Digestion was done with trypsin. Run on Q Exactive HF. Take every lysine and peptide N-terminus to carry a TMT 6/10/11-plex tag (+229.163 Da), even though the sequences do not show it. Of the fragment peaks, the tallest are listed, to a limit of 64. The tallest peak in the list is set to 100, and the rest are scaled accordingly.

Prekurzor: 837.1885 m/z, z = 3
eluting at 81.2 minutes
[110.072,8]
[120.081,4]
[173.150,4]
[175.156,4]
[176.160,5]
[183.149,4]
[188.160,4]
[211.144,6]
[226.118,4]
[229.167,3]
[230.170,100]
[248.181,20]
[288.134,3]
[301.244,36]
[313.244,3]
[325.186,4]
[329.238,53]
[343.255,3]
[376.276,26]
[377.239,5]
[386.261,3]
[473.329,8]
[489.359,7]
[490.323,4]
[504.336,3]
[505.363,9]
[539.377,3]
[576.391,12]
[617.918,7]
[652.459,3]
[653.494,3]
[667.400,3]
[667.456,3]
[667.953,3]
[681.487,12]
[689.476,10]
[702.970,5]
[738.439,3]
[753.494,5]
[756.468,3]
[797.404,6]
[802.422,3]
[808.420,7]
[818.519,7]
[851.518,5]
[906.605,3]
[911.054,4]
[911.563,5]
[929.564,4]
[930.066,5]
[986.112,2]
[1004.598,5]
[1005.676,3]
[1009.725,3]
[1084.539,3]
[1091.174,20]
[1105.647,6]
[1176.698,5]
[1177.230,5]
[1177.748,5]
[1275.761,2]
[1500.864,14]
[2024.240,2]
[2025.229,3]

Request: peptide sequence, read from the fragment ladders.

The neutral mass of the precursor (m/z 837.1885, 3+) is 2508.544 Da.

y series (read from the C-terminus; start 19.018, water plus a proton):
y1 376.276: +357.258 = K(+229.16)
y2 489.359: +113.083 = L/I
y3 576.391: +87.032 = S
y4 689.476: +113.085 = L/I
y5 818.519: +129.043 = E
y6 1004.598: +186.079 = W
y7 1105.647: +101.049 = T
y9 1275.761: +170.114 = a gap that fits A + V, or G + L/I (order open)
y11 1500.864: +225.103 = a gap that fits P + Q (order open)
Difference between MH+ and the last y ion: 1008.69 = a gap, left open

Stepping through the b ions from the N-terminus, beginning from a proton (1.007):
b1 329.238: +328.231 = V with the terminal +229.16
b3 539.377: +210.139 = a gap that fits L/I + P (order open)
b4 652.459: +113.082 = L/I
b5 1009.725: +357.266 = K(+229.16)

What the steps support is V<gap 210.139>LK<gap 225.103><gap 170.114>TWELSLK; they leave the rest open. L stands for leucine or isoleucine, which have the same mass.

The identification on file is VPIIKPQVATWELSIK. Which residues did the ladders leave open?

210.139 = PI (calculated 210.137)
225.103 = PQ (calculated 225.111)
170.114 = VA (calculated 170.106)
The whole peptide comes to 2508.565 Da, against 2508.544 measured.

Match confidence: 99%
Peak assignments:
- y1, 376.28
- y2, 489.36
- y3, 576.39
- y4, 689.48
- y5, 818.52
- y6, 1004.60
- y7, 1105.65
- y9, 1275.76
- y11, 1500.86
- y12²⁺, 929.56
- y13²⁺, 986.11
- y15²⁺, 1091.17
- b1, 329.24
- b3, 539.38
- b4, 652.46
- b5, 1009.73
- b5²⁺, 505.36
- b7²⁺, 617.92
- b8²⁺, 667.46
- b9²⁺, 702.97
- b10²⁺, 753.49
- b12²⁺, 911.05
- a1, 301.24
- internal-PI-CO, 183.15
- internal-PI, 211.14
- internal-PQ, 226.12
- internal-TW, 288.13
- internal-PQV, 325.19
- internal-PIIK, 681.49
- internal-PIIKPQ, 906.61
- tag ion, 230.17
- b8²⁺ iso1, 667.95
- b12²⁺ iso1, 911.56
- y12²⁺ iso1, 930.07